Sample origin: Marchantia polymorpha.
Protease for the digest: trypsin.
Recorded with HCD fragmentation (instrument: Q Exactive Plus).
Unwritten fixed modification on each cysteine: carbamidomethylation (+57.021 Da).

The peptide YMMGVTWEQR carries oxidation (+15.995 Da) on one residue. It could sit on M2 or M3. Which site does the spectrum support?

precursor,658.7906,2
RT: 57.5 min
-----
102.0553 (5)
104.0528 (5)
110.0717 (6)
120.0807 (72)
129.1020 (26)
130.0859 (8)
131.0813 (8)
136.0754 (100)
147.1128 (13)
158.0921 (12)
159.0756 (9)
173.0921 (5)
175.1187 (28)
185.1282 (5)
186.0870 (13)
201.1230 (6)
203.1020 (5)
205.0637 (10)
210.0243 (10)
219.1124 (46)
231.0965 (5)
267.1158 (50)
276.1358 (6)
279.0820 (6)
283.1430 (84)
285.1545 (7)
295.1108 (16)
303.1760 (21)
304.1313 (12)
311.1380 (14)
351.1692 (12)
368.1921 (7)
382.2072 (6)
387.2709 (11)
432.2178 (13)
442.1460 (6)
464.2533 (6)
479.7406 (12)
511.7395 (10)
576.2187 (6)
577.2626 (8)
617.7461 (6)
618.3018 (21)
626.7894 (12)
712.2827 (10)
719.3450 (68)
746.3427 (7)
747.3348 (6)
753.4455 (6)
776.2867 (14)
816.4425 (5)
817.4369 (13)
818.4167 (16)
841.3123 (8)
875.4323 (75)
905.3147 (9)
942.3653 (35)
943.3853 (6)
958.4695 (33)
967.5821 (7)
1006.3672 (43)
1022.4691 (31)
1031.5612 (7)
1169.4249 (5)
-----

Localized to M3: YMM(ox)GVTWEQR. Supporting ion data: b2 at 295.1108, y8^2 at 511.7395 and y8 at 1022.4691. Fit: M3, not M2.

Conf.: 99%
Ions assigned: 136.0754 = imm. Y, 875.4323 = y7, 719.3450 = y5, 267.1158 = a2, 958.4695 = y8-CH4SO, 1022.4691 = y8, 175.1187 = y1, 303.1760 = y2, 618.3018 = y4, 295.1108 = b2, 818.4167 = y6, 432.2178 = y3, 158.0921 = y1-NH3, 304.1313 = internal M(ox)GV, 479.7406 = y8-CH4SO^2, 351.1692 = y5-H2O^2, 626.7894 = prec-CH4SO^2, 205.0637 = internal M(ox)G, 511.7395 = y8^2, 577.2626 = y9^2, 279.0820 = internal MM(ox), 201.1230 = internal VT, 442.1460 = b3, 102.0553 = imm. E, 104.0528 = imm. M